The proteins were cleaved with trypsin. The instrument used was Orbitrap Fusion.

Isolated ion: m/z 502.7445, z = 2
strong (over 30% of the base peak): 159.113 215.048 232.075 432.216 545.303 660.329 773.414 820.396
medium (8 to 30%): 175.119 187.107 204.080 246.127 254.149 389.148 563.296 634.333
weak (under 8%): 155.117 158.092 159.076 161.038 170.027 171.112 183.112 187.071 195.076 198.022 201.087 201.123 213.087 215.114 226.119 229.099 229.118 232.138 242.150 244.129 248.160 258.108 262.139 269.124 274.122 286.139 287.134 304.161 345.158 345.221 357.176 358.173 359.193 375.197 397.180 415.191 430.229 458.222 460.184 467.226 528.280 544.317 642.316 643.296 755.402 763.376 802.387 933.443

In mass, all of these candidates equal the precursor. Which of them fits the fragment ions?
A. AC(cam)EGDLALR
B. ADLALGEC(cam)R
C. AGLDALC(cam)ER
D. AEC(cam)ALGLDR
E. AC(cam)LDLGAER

(E)
Matched fragment ions of the b and y series: 5 for A, 4 for B, 6 for C, 4 for D and 12 for E.

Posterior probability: 0.99
Explained peaks:
m/z 158.092: y1-17
m/z 171.112: int. LG
m/z 175.119: y1
m/z 201.087: int. AE
m/z 201.123: int. LD-28
m/z 204.080: a2
m/z 229.118: int. LD
m/z 232.075: b2
m/z 242.150: int. LGA
m/z 246.127: int. C(cam)L-28
m/z 258.108: int. GAE
m/z 274.122: int. C(cam)L
m/z 286.139: int. DLG
m/z 287.134: y2-17
m/z 304.161: y2
m/z 345.158: b3
m/z 357.176: int. DLGA
m/z 358.173: y3-17
m/z 375.197: y3
m/z 389.148: int. C(cam)LD
m/z 415.191: y4-17
m/z 432.216: y4
m/z 458.222: y8-18^2
m/z 460.184: b4
m/z 467.226: y8^2
m/z 528.280: y5-17
m/z 545.303: y5
m/z 642.316: y6-18
m/z 660.329: y6
m/z 755.402: y7-18
m/z 773.414: y7
m/z 933.443: y8